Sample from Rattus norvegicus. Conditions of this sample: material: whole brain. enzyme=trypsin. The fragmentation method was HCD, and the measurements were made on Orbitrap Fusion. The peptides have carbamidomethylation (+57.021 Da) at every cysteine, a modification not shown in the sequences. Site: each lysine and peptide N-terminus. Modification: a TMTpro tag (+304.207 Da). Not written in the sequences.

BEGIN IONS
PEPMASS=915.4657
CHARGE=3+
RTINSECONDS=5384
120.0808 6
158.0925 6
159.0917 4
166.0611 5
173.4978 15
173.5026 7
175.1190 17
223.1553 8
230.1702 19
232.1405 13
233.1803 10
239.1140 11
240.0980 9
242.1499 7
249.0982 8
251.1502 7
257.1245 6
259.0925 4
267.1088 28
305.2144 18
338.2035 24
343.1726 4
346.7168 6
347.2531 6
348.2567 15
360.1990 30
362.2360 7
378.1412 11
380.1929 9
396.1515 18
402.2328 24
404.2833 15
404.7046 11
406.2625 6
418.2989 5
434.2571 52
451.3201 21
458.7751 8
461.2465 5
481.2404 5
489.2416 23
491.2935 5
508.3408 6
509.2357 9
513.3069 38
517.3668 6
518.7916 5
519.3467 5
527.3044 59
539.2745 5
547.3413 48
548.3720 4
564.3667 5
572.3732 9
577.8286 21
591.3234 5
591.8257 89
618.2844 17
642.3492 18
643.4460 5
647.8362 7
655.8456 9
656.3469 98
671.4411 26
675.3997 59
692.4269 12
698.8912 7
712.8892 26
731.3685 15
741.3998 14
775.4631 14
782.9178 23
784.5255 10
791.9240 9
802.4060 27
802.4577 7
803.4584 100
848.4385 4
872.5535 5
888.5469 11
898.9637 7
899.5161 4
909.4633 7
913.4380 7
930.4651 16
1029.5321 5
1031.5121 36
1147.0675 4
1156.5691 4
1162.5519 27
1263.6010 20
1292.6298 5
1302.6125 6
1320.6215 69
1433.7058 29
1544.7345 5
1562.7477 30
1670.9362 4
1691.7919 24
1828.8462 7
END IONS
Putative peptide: EIQQLHEELGTMTQALEEQGR - near certain, 99%
Precursor mass error: -0.7 ppm
Matched intensity: 72%
Cleavages seen: 20 of 20
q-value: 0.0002
Protein: PML nuclear body scaffold (Pml, F1M589)
Order not fixed by the main ion series: none
Explained peaks:
| m/z | ion |
|---|---|
| 158.0925 | y1-NH3+ |
| 175.1190 | y1+ |
| 223.1553 | internal-LH-CO |
| 232.1405 | y2+ |
| 239.1140 | internal-HE-CO |
| 242.1499 | internal-IQ |
| 249.0982 | internal-HE-H2O |
| 251.1502 | internal-LH |
| 257.1245 | internal-QQ |
| 259.0925 | internal-EE |
| 267.1088 | internal-HE |
| 305.2144 | intact tag |
| 343.1726 | y3-NH3+ |
| 360.1990 | y3+ |
| 378.1412 | internal-HEE-H2O |
| 380.1929 | internal-LHE |
| 396.1515 | internal-HEE |
| 406.2625 | a1+ |
| 434.2571 | b1+ |
| 489.2416 | y4+ |
| 509.2357 | internal-LHEE |
| 518.7916 | b6-NH3++ |
| 519.3467 | a2+ |
| 527.3044 | b6++ |
| 547.3413 | b2+ |
| 591.8257 | b7++ |
| 618.2844 | y5+ |
| 647.8362 | b8-NH3++ |
| 656.3469 | b8++ |
| 675.3997 | b3+ |
| 712.8892 | b9++ |
| 731.3685 | y6+ |
| 741.3998 | b10++ |
| 775.4631 | a4+ |
| 782.9178 | b11-H2O++ |
| 791.9240 | b11++ |
| 802.4060 | y7+ |
| 803.4584 | b4+ |
| 848.4385 | b12-H2O++ |
| 898.9637 | b13-H2O++ |
| 899.5161 | b5-NH3+ |
| 909.4633 | precursor-H2O+++ |
| 913.4380 | y8-NH3+ |
| 930.4651 | y8+ |
| 1031.5121 | y9+ |
| 1147.0675 | y20-H2O++ |
| 1162.5519 | y10+ |
| 1263.6010 | y11+ |
| 1302.6125 | y12-H2O+ |
| 1320.6215 | y12+ |
| 1433.7058 | y13+ |
| 1544.7345 | y14-H2O+ |
| 1562.7477 | y14+ |
| 1691.7919 | y15+ |
| 1828.8462 | y16+ |